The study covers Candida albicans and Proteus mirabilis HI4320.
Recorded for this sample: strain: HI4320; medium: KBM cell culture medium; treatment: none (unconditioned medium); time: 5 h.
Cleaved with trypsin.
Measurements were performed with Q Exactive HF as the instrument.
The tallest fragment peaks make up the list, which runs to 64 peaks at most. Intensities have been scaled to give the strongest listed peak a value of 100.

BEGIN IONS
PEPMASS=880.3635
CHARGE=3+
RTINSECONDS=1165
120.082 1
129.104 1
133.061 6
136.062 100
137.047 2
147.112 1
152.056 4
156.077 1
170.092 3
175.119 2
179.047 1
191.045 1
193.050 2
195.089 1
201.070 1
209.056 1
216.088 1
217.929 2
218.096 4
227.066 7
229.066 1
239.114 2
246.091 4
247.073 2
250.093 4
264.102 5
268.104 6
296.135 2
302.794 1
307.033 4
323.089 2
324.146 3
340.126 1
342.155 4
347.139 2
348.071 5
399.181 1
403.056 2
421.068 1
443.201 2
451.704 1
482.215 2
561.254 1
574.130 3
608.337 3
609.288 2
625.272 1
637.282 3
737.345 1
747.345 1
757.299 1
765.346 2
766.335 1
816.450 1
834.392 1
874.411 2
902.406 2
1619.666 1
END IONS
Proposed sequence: FGHTGHGAHTGSNQTEHSDATMNMN, 0.90
Modifications: none; Elemental formula: C105H155N37O40S2; Mass error: +0.5 ppm; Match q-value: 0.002; Protein's organism: Proteus mirabilis; Precursor neutral mass: 2638.069 Da
Peak annotations: 133.061 y1, 264.102 y2, 342.155 b3, 246.091 y2-H2O, 324.146 b3-H2O, 637.282 b6, 443.201 b4, 765.346 b8, 482.215 b5-H2O, 247.073 y2-NH3, 902.406 b9, 874.411 a9, 609.288 a6, 1619.666 b16, 451.704 b9++, 737.345 a8, 747.345 b8-H2O, 120.082 imm(F)